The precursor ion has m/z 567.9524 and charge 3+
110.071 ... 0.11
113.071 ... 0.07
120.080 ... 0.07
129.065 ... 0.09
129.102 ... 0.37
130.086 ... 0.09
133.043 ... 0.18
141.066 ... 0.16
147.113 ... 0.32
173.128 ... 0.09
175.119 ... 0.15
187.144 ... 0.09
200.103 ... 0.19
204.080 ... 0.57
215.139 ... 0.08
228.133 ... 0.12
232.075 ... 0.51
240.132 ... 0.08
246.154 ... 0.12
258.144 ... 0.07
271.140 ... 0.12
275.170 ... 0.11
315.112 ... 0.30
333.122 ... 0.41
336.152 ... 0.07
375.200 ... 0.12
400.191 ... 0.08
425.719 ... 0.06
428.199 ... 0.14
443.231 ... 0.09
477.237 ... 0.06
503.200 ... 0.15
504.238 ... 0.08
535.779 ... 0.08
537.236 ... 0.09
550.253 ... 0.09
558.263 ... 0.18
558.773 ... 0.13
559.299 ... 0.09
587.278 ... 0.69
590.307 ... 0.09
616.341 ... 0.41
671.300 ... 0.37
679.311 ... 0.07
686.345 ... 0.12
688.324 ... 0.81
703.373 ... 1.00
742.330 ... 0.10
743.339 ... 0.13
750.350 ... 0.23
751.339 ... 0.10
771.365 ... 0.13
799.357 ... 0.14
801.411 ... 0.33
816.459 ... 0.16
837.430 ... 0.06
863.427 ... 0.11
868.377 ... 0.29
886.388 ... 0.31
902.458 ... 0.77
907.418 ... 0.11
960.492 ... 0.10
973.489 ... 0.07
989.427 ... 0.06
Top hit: KSGDDPAAGSLSGGNLQK
Match probability: 0.99
Alternative assignments: none
PTMs: none
Formula: C69H116N22O28
Monoisotopic mass: 1700.8329 Da
Precursor error: +1.4 ppm
Share of listed intensity explained: 34%
Bond coverage: 9 of 17
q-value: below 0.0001
Neutral mass: 1700.835 Da
Labelled peaks: y7 = 703.373; y6 = 616.341; y1-H2O = 129.102; b7 = 671.300; y1 = 147.113; b10 = 886.388; b10-H2O = 868.377; int(AAG) = 200.103; y8 = 816.459; b9 = 799.357; a9 = 771.365; y7-NH3 = 686.345; y2 = 275.170; b8 = 742.330; y1-NH3 = 130.086; int(PAA) = 240.132; b7^2 = 336.152; y2-NH3 = 258.144; y15^3 = 477.237
Likely interfering peptide: C[Carbamidomethyl]ATITPDEAR [z=2] - y1 = 175.119; b2 = 232.075; y2 = 246.154; b3 = 333.122; y3 = 375.200; y5 = 587.278; y6 = 688.324; y7 = 801.411; y8 = 902.458; y9 = 973.489

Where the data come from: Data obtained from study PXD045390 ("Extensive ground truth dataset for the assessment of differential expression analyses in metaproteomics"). Proteolytic enzyme: trypsin. Instrument: Orbitrap Exploris 480, HCD.